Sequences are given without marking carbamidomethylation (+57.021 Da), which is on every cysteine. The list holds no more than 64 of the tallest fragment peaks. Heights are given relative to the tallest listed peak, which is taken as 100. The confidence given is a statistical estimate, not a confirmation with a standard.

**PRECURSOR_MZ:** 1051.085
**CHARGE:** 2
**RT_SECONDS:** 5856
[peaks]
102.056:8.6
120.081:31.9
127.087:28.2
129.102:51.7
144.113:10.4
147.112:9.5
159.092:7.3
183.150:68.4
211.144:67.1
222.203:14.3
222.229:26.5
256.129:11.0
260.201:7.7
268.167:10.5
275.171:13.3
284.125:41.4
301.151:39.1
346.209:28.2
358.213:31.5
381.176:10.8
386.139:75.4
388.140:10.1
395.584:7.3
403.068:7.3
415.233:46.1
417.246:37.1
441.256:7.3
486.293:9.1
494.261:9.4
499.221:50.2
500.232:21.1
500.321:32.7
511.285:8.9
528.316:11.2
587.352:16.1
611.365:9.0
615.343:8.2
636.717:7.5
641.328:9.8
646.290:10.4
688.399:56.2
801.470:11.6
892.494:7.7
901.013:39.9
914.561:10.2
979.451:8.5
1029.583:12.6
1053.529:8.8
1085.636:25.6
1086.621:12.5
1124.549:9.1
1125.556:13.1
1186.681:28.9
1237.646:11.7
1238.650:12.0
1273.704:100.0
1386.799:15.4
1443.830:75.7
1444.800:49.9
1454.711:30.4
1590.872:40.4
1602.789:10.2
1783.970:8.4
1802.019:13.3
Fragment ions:
- 147.11: y1 +K
- 275.17: y3 +GA
- 346.21: y4 +A
- 417.25: y5 +A
- 587.35: y7 +GL
- 688.40: y8 +T
- 801.47: y9 +I
- 914.56: y10 +L
- 1085.64: y12 +GN
- 1186.68: y13 +T
- 1273.70: y14 +S
- 1386.80: y15 +I
- 1443.83: y16 +G
- 1590.87: y17 +F
- 901.01: y19^2+ +PL
- 301.15: b2 +[Carbamyl]-KE
- 511.29: b4 +PL
- 129.10: y1-H2O
- 1783.97: y19-NH3
- 892.49: y19-NH3^2+
- 284.13: b2-NH3
- 381.18: b3-NH3
- 494.26: b4-NH3
- 641.33: b5-NH3
- 144.11: a1
- 183.15: int. PL-CO
- 211.14: int. PL
- 358.21: int. PLF
- 415.23: int. PLFG
- 528.32: int. PLFGI
- 102.06: imm(E)
- 120.08: imm(F)
Best hit: [Carbamyl]-KEPLFGISTGNLITGLAAGAK
Assignment confidence: probable
Other candidates: K[Carbamyl]EPLFGISTGNLITGLAAGAK (outside chance)
These differ only in where the modification sits.
Elemental formula: C94H157N25O29 | Matched intensity: 64% | Bonds covered: 15 of 20 | Observed mass: 2100.155 Da

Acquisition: Material from Homo sapiens was analysed. The sample: material: liver tissue; method: LC-MS/MS, Q Exactive HF. Protease: trypsin. Frag. method: HCD.